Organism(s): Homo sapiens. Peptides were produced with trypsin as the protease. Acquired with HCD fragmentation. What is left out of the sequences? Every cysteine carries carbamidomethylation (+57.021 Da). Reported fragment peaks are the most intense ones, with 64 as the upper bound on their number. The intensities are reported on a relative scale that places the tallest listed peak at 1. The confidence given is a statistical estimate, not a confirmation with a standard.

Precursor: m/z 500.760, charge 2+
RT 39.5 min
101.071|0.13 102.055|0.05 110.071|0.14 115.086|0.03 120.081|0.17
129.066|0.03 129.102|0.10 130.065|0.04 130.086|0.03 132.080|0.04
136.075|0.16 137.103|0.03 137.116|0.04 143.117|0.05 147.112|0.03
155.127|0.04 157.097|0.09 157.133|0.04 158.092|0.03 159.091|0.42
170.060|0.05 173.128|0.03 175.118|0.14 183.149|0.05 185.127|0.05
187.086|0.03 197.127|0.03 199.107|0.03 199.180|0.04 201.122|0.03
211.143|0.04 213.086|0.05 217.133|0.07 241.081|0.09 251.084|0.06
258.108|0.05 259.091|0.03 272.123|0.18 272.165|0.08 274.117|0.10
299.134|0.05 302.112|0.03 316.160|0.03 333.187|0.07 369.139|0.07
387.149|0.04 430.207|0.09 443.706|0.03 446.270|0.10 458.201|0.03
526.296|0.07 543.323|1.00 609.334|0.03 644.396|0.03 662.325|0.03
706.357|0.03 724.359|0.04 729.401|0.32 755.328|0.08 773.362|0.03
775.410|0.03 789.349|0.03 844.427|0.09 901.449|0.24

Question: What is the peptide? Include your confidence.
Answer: VGDWPLSAR (firm, 99%)

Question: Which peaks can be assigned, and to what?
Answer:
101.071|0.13[n/a] 102.055|0.05[n/a] 110.071|0.14[n/a] 115.086|0.03[n/a] 120.081|0.17[n/a]
129.066|0.03[n/a] 129.102|0.10[a2] 130.065|0.04[n/a] 130.086|0.03[n/a] 132.080|0.04[n/a]
136.075|0.16[n/a] 137.103|0.03[n/a] 137.116|0.04[n/a] 143.117|0.05[n/a] 147.112|0.03[n/a]
155.127|0.04[n/a] 157.097|0.09[b2] 157.133|0.04[n/a] 158.092|0.03[y1-17] 159.091|0.42[Imm-W]
170.060|0.05[n/a] 173.128|0.03[internal-LS-28] 175.118|0.14[y1] 183.149|0.05[internal-PL-28] 185.127|0.05[n/a]
187.086|0.03[n/a] 197.127|0.03[n/a] 199.107|0.03[n/a] 199.180|0.04[n/a] 201.122|0.03[internal-LS]
211.143|0.04[internal-PL] 213.086|0.05[n/a] 217.133|0.07[n/a] 241.081|0.09[n/a] 251.084|0.06[n/a]
258.108|0.05[n/a] 259.091|0.03[n/a] 272.123|0.18[b3] 272.165|0.08[y5^2+] 274.117|0.10[internal-DW-28]
299.134|0.05[n/a] 302.112|0.03[internal-DW] 316.160|0.03[y3-17] 333.187|0.07[y3] 369.139|0.07[n/a]
387.149|0.04[n/a] 430.207|0.09[a4] 443.706|0.03[n/a] 446.270|0.10[y4] 458.201|0.03[b4]
526.296|0.07[y5-17] 543.323|1.00[y5] 609.334|0.03[n/a] 644.396|0.03[n/a] 662.325|0.03[n/a]
706.357|0.03[n/a] 724.359|0.04[n/a] 729.401|0.32[y6] 755.328|0.08[n/a] 773.362|0.03[n/a]
775.410|0.03[n/a] 789.349|0.03[n/a] 844.427|0.09[y7] 901.449|0.24[y8]

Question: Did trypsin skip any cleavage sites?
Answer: None were missed.

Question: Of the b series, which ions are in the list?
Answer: b2, b3 and b4.

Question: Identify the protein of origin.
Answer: Tetratricopeptide repeat protein 31 (TTC31, Q49AM3), residues 245 to 253.